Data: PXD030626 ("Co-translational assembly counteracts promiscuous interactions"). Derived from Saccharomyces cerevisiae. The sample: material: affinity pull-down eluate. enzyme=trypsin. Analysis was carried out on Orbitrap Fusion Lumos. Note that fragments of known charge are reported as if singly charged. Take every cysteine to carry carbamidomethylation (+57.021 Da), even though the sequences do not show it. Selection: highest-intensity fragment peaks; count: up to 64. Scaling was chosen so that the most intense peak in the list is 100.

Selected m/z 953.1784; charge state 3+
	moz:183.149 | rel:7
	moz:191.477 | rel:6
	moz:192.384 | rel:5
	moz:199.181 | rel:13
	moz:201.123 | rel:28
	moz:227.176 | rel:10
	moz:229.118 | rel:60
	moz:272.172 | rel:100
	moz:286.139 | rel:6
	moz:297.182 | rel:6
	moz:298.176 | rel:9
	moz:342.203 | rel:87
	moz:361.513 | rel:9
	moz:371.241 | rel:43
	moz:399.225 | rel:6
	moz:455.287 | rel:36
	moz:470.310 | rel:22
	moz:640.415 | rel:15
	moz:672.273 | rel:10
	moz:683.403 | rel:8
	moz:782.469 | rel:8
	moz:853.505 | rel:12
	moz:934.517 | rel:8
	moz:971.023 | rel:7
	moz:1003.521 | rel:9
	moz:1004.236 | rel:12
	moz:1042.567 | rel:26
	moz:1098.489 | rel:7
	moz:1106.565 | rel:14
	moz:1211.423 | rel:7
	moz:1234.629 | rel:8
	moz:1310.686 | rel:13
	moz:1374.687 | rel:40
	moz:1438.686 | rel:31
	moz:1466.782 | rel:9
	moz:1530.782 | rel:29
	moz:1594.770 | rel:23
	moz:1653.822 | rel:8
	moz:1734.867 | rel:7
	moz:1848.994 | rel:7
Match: DLLLLDVAPLSLGVGM[+15.9949]QGDM[+15.9949]FGIVVPR
How sure: high, 99%
PTMs: oxidation on M16 and oxidation on M20 | Formula: C128H213N31O38S2 | Calculated monoisotopic mass: 2856.5129 Da | Bonds covered: 15 of 26 | Source protein: Ribosome-associated molecular chaperone SSB1 (SSB1, P11484) | Residues: 394-420 | Taxon: Saccharomyces cerevisiae | Precursor neutral mass: 2856.513 Da | Order not shown by the fragments: D1-L2, L5-D6, P9-L12, G13-V14, G15-M16, G18-D19, M20-F21, G22-I23, P26-R27
Peak identities:
  199.181 internal LL-CO
  201.123 a2
  227.176 internal LL
  229.118 b2
  272.172 y2
  286.139 internal DVA
  298.176 internal PLS
  342.203 b3
  371.241 y3
  399.225 internal LDVA
  455.287 b4
  470.310 y4
  640.415 y6
  683.403 b6
  782.469 b7
  853.505 b8
  934.517 y8
  1042.567 y10-CH4SO
  1106.565 y10
  1234.629 y11
  1374.687 y13-CH4SO
  1438.686 y13
  1530.782 y15-CH4SO
  1594.770 y15